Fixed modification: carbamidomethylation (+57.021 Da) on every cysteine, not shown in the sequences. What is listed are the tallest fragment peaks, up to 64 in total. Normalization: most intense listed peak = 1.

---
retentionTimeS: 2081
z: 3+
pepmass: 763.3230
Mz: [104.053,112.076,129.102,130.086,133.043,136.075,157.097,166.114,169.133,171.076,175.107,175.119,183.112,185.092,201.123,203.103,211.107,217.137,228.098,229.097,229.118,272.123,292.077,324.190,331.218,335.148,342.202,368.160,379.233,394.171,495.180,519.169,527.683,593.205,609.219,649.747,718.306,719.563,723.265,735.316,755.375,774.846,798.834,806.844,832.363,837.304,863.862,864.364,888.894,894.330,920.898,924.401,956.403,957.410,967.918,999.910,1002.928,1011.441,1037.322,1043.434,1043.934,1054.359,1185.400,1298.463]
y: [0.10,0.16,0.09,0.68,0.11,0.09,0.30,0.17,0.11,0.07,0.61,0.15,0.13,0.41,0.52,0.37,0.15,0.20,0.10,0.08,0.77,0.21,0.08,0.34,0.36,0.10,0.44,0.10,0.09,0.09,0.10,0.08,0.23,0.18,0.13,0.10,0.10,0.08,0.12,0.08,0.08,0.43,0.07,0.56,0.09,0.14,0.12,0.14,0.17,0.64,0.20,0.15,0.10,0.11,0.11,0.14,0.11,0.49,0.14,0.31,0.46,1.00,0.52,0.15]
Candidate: TTSSANNPNLM(+15.99)YQDECDRR (confidence 0.99)
PTMs: oxidation on M11 | Elemental formula: C89H142N30O37S2 | Theoretical neutral mass: 2286.9594 Da | Bond coverage: 9 of 18 | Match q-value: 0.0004 | Protein's organism: Mus musculus | Neutral mass: 2286.947 Da | Residues whose order the peaks leave open: P8-D14, E15-D17
Marked peaks: a2 175.107 | y12++ 806.844 | y17-CH4SO++ 1011.441 | y17++ isotope 1043.934 | y12-CH4SO++ 774.846 | b2-H2O 185.092 | b2 203.103 | y2 331.218 | y17++ 1043.434 | b3-H2O 272.123 | y14++ 920.898 | y2++ 166.114 | y1 175.119 | y15-CH4SO++ 924.401 | y13++ isotope 864.364 | y16++ 999.910 | y13++ 863.862 | imm C(cam) 133.043 | y16-CH4SO++ 967.918 | y15++ 956.403 | imm M 104.053 | y5-NH3 718.306 | y5++ 368.160 | imm Y 136.075 | y5 735.316

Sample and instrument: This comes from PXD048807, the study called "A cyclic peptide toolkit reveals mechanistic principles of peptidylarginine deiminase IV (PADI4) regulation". The sample derives from Mus musculus. The sample: strain: E14 mouse embryonic stem cells; material: cell lysate; genotype: stable expression of human PADI4; extract: cyclic peptide pull-down. Digestion was done with trypsin. Mass spectrometer: Q Exactive. Fragmentation method: HCD.